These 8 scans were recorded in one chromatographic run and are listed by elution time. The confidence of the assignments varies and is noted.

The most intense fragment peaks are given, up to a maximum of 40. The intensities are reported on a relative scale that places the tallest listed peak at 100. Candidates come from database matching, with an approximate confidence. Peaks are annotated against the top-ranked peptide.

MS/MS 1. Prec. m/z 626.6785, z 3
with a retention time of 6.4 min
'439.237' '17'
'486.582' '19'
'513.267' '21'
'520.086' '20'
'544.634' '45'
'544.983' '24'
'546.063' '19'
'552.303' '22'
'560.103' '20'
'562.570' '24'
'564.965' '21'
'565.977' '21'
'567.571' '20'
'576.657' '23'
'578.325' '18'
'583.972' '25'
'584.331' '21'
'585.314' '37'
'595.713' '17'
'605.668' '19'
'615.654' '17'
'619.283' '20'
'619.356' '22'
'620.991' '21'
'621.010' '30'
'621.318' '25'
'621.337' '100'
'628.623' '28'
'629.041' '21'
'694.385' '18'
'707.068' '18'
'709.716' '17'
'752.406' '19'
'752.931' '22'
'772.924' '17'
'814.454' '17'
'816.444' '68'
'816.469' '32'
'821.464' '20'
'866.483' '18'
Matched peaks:
b_14++: 816.444
y_15+++: 583.972
y_14+++: 564.965
prec-NH3+++: 620.991
y_5: 619.283
b_13++: 752.406
Call: KGENAKKFVRTDEKVE
Match probability: 0.60
Alternatives: none of these [0.40]
Measured neutral mass: 1877.014 Da

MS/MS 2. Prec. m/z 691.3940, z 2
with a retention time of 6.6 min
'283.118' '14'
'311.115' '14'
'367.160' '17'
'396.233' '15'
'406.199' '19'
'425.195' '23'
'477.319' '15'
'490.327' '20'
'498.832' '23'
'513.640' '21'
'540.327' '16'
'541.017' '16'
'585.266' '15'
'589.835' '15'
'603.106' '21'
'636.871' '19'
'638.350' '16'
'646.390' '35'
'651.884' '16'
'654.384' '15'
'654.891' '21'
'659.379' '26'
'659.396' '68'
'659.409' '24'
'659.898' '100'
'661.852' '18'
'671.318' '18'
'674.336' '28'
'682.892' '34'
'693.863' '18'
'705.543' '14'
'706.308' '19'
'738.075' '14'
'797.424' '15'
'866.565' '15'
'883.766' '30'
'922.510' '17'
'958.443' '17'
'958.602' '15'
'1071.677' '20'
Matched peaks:
prec-CH4SO++ M+1: 659.898
prec-CH4SO++: 659.396
prec-NH3++: 682.892
y_9: 1071.677
b_7: 922.510
b_9++: 589.835
y_8: 958.602
Call: M[+15.9949]YLEKLKQKKG
Match probability: 0.90
Alternatives: none
PTMs: oxidation on M1
Elemental formula: C62H108N16O17S
Calculated mass: 1380.7799 Da
Precursor error: -4.7 ppm
Cleavages seen: 4 of 10
Protein's organism: Mus musculus
Measured neutral mass: 1380.773 Da

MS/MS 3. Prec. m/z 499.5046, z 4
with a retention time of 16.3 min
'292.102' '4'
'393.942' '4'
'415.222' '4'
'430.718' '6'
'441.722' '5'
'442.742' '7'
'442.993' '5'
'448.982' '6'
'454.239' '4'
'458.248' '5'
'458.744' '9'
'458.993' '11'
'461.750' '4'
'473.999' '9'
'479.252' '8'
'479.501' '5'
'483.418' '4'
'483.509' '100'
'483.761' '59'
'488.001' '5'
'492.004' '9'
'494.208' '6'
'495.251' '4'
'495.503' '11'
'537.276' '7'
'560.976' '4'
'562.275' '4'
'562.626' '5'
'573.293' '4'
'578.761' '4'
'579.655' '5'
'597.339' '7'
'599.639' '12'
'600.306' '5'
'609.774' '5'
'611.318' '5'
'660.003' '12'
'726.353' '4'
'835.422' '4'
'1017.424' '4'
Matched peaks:
prec-CH4SO++++: 483.509
prec-CH4SO++++ M+1: 483.761
b_10++: 609.774
prec-NH3++++: 495.251
y_12-NH3++: 726.353
Call: SPWRRM[+15.9949]DASDRGRLLY
Match probability: 0.60
Alternatives: none of these [0.40]
Measured neutral mass: 1993.989 Da

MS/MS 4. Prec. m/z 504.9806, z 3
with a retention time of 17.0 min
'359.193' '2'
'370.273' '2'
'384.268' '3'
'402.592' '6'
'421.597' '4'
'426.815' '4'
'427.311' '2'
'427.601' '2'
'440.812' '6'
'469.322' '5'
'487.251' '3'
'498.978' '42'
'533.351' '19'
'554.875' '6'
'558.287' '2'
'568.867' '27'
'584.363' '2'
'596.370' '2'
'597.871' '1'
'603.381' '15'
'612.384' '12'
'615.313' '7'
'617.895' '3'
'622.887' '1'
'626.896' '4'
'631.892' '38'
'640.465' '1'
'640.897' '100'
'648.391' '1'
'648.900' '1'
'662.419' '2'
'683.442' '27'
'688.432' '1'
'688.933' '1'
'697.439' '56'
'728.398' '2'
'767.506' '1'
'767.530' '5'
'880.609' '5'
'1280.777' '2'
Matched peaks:
b_14++: 640.897
b_15++: 697.439
prec-H2O+++: 498.978
b_14-H2O++: 631.892
b_12++: 568.867
b_11++: 533.351
b_13-H2O++: 603.381
b_13++: 612.384
y_8-H2O: 615.313
b_8++: 440.812
b_7: 767.530
b_8: 880.609
b_9++: 469.322
y_6-H2O: 487.251
b_7++: 384.268
b_14: 1280.777
y_9-H2O: 728.398
y_4-H2O: 359.193
y_7-H2O: 558.287
y_14-H2O++: 648.391
b_15-H2O++ M+1: 688.933
b_15-H2O++: 688.432
Call: AKKRIAVIGAGASGLT
Match probability: 0.99
Alternatives: none
PTMs: none
Elemental formula: C66H121N21O19
Calculated mass: 1511.9148 Da
Precursor error: +3.4 ppm
Cleavages seen: 8 of 15
Protein's organism: Mus musculus
Measured neutral mass: 1511.920 Da

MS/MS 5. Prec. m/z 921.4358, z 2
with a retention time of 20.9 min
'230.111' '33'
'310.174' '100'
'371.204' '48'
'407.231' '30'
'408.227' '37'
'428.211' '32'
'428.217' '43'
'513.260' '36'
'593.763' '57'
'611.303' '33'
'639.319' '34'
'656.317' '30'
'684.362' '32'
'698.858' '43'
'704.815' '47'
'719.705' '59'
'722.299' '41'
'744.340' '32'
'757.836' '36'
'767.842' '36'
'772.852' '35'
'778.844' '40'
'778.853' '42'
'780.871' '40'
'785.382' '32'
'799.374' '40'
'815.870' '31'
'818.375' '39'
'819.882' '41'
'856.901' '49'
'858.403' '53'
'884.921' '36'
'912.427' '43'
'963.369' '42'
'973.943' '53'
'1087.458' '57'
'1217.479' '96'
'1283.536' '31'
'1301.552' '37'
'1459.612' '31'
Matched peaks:
b_10++: 593.763
b_9: 1087.458
y_7: 858.403
prec-H2O++: 912.427
b_11: 1301.552
b_5: 639.319
b_11-H2O: 1283.536
Call: RHKCNEICCVDKEHK
Match probability: 0.60
Alternatives: none of these [0.40]
Measured neutral mass: 1840.857 Da

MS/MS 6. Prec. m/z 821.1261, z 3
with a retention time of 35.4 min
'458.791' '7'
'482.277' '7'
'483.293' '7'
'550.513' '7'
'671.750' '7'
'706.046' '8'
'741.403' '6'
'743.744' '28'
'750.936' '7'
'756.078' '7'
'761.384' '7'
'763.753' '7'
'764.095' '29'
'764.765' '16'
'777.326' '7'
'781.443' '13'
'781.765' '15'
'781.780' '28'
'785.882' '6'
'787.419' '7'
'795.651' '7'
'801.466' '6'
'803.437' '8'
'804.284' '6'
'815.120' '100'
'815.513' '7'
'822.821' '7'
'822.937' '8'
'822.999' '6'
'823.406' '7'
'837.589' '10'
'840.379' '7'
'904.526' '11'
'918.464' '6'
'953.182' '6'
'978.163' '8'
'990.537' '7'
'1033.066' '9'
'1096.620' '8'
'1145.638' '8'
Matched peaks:
prec-H2O+++: 815.120
y_8: 904.526
y_19++: 1096.620
y_4: 483.293
b_9: 918.464
Call: ATPKTQFSGLRQELPPQVHLLT
Match probability: 0.60
Alternatives: none of these [0.40]
Measured neutral mass: 2460.356 Da

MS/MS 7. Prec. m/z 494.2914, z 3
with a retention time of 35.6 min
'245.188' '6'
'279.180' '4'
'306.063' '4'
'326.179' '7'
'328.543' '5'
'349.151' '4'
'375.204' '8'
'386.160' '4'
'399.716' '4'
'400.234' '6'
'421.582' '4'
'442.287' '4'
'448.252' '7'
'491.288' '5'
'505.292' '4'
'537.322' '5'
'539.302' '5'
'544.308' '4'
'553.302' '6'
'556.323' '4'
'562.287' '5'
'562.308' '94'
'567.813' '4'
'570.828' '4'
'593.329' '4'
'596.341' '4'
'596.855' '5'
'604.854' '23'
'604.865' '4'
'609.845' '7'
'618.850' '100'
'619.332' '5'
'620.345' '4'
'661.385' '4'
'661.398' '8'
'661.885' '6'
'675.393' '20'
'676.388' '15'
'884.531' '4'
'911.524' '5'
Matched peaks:
b_11++: 618.850
b_10++: 562.308
b_12++: 675.393
b_11-H2O++: 609.845
b_8++: 448.252
y_2: 245.188
b_10-H2O++: 553.302
Call: RVGKHGYPIDLLL
Match probability: 0.90
Alternatives: none
PTMs: none
Elemental formula: C69H113N19O17
Calculated mass: 1479.8562 Da
Precursor error: -2.6 ppm
Cleavages seen: 4 of 12
Protein's organism: Mus musculus
Measured neutral mass: 1479.852 Da

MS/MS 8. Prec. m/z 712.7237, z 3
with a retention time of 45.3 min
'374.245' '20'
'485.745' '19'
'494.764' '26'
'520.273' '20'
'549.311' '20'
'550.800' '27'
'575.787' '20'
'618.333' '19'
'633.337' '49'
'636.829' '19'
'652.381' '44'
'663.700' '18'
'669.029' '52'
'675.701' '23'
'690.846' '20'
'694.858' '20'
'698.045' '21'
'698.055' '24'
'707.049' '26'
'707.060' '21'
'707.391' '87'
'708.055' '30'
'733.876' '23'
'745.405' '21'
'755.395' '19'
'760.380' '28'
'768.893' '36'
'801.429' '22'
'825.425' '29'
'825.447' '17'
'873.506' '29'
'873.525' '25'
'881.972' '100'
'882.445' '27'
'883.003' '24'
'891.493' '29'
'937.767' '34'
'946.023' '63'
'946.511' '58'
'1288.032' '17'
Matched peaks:
b_14++: 881.972
b_15++: 946.023
b_12++: 768.893
b_13++: 825.425
b_12-NH3++: 760.380
prec-NH3+++: 707.049
y_7: 873.525
b_6: 745.405
b_9++: 575.787
y_3: 374.245
b_8-NH3++: 485.745
Call: LSERMKNQYLSWLIKNL
Match probability: 0.90
Alternatives: none
PTMs: none
Elemental formula: C97H158N26O26S
Calculated mass: 2135.1561 Da
Precursor error: -3.2 ppm
Cleavages seen: 7 of 16
Protein's organism: Mus musculus
Measured neutral mass: 2135.149 Da

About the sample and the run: Organism(s): Mus musculus. Sample conditions: material: liver; extract: endogenous peptide extract. Digestion enzyme: none used. Run on timsTOF HT.